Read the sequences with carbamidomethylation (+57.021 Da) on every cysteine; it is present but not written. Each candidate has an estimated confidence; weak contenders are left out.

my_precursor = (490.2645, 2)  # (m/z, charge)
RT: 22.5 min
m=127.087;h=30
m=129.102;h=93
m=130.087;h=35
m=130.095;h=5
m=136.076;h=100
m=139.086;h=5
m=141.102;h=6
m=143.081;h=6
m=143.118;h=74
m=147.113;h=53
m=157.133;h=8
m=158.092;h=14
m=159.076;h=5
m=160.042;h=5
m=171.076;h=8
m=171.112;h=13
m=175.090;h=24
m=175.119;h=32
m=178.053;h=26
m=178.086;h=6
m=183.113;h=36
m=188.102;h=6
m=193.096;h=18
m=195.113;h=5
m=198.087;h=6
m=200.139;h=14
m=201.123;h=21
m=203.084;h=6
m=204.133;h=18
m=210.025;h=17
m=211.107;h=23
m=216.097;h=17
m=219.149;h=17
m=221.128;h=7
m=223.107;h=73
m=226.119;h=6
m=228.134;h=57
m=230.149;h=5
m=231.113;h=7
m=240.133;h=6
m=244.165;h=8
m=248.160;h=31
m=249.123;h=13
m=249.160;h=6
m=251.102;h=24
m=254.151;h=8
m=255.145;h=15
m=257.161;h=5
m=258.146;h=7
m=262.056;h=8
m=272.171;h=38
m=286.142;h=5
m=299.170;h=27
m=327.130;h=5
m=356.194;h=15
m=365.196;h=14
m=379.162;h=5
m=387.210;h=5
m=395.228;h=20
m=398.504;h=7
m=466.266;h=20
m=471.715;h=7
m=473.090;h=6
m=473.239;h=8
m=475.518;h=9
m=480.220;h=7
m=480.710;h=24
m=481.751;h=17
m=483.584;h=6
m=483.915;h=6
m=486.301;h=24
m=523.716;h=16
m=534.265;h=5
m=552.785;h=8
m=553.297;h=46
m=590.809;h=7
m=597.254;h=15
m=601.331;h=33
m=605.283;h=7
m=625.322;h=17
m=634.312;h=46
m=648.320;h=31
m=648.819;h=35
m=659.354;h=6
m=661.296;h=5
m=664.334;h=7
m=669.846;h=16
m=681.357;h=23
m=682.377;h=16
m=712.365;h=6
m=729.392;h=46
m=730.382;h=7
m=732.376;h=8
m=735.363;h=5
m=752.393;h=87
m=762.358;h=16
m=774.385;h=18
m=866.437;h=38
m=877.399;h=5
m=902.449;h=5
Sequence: LNAQSAFTK (confidence 0.99)
Molecular formula: C43H70N12O14
Error: +1.0 ppm
Intensity explained: 32%
From protein: Peroxisomal multifunctional enzyme A (mfeA, Q9NKW1)
Order taken from the database: none
Annotated peaks:
- y1-H2O+, 129.102
- y1-NH3+, 130.087
- y1+, 147.113
- a2+, 200.139
- b2-NH3+, 211.107
- b2+, 228.134
- y2-H2O+, 230.149
- y2+, 248.160
- b3+, 299.170
- y3+, 395.228
- y4+, 466.266
- prec-NH3++, 481.751
- y5+, 553.297
- y6-NH3+, 664.334
- y6+, 681.357
- y7-NH3+, 735.363
- y7+, 752.393
- y8+, 866.437

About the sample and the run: The sample was obtained from Dictyostelium discoideum. Experimental condition: strain: AX3; genotype: wild type; treatment: immunoprecipitation with anti-O-Ser-fucose antibody; extract: anti-FOS immunoprecipitate. The digestion used trypsin. For these measurements the instrument was Q Exactive Plus and fragmentation was done by HCD.